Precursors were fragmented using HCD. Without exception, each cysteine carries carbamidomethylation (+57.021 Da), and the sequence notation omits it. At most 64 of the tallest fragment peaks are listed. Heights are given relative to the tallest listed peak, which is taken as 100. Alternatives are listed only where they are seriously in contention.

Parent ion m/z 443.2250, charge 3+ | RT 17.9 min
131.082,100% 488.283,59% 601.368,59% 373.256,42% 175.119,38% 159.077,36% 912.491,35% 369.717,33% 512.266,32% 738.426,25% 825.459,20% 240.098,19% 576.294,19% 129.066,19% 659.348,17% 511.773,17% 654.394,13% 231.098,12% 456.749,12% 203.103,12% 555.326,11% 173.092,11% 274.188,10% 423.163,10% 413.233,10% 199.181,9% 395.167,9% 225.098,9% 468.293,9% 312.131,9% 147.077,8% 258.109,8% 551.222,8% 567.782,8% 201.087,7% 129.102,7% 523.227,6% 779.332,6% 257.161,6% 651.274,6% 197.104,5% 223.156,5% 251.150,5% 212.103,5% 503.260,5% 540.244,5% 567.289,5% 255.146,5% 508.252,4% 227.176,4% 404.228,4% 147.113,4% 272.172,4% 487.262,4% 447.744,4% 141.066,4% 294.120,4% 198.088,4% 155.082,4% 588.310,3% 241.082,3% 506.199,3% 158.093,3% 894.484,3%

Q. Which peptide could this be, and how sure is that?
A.
- SAEQSSHIDVVR (0.99)

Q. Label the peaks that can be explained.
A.
| m/z | ion |
|---|---|
| 131.082 | a2 |
| 488.283 | y4 |
| 601.368 | y5 |
| 373.256 | y3 |
| 175.119 | y1 |
| 159.077 | b2 |
| 912.491 | y8 |
| 369.717 | y6 2+ |
| 512.266 | y9-NH3 2+ |
| 738.426 | y6 |
| 825.459 | y7 |
| 240.098 | int EQ-H2O |
| 576.294 | y10-H2O 2+ |
| 511.773 | y9-H2O 2+ |
| 456.749 | y8 2+ |
| 173.092 | int AE-CO |
| 274.188 | y2 |
| 413.233 | y7 2+ |
| 225.098 | int SH |
| 312.131 | int SSH |
| 258.109 | int EQ |
| 201.087 | int AE |
| 257.161 | y2-NH3 |
| 197.104 | int SH-CO |
| 223.156 | int HI-CO |
| 251.150 | int HI |
| 404.228 | y7-H2O 2+ |
| 447.744 | y8-H2O 2+ |
| 141.066 | b2-H2O |
| 294.120 | int SSH-H2O |
| 158.093 | y1-NH3 |
| 894.484 | y8-H2O |

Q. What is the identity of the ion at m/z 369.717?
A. m/z 369.717, ion y6 2+, the last 6 residues (HIDVVR), charge 2+.

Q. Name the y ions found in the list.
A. y1, y2, y3, y4, y5, y6, y7 and y8.

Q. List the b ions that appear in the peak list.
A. b2.

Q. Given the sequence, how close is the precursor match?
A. Against the calculated m/z of 443.2249, the error is +0.3 ppm.